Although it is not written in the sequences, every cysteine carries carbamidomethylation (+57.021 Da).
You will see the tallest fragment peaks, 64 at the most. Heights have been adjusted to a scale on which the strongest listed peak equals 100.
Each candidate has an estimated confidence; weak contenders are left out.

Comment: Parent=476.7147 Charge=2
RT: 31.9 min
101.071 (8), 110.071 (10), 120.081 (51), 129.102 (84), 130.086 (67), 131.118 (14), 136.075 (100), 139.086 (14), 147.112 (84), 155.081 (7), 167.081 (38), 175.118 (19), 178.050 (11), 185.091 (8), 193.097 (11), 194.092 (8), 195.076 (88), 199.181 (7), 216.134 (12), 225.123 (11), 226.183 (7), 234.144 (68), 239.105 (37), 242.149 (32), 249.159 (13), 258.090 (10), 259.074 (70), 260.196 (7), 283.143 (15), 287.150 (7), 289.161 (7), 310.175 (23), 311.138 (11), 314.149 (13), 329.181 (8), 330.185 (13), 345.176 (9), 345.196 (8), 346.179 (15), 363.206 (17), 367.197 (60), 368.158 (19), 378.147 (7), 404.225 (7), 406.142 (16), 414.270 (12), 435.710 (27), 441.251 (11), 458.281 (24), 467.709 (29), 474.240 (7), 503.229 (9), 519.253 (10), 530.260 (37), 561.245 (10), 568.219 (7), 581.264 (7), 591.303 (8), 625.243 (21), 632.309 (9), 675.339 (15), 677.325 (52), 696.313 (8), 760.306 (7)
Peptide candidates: {"QM[Oxidation]FYGYK": 0.99}
PTMs: oxidation on M2
Formula: C45H61N9O12S
Calculated monoisotopic mass: 951.4160 Da
Mass error: -1.3 ppm
Intensity explained: 52%
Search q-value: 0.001
Neutral mass: 951.415 Da
Stretches of unproven order: Q1-M2
Annotation:
147.112: y1
310.175: y2
367.197: y3
530.260: y4
677.325: y5
129.102: y1-H2O
130.086: y1-NH3
258.090: b2-H2O
259.074: b2-NH3
406.142: b3-NH3
568.219: b4-H2O
625.243: b5-H2O
101.071: a1
467.709: prec-H2O(2+)
283.143: FY-CO internal
311.138: FY internal
368.158: FYG internal
120.081: imm. F
136.075: imm. Y

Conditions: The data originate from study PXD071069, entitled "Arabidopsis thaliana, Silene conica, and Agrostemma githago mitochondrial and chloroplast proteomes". Experimental condition: organism: Arabidopsis thaliana; strain: Col-0; material: purified chloroplasts from rosette leaves; time: about 9 weeks after sowing; medium: potting mix, short day (10 h light); extract: PreOmics iST lysis, S-trap tryptic digest. The proteins were cleaved with trypsin. Fragment spectra were generated by HCD and measured on Q Exactive HF.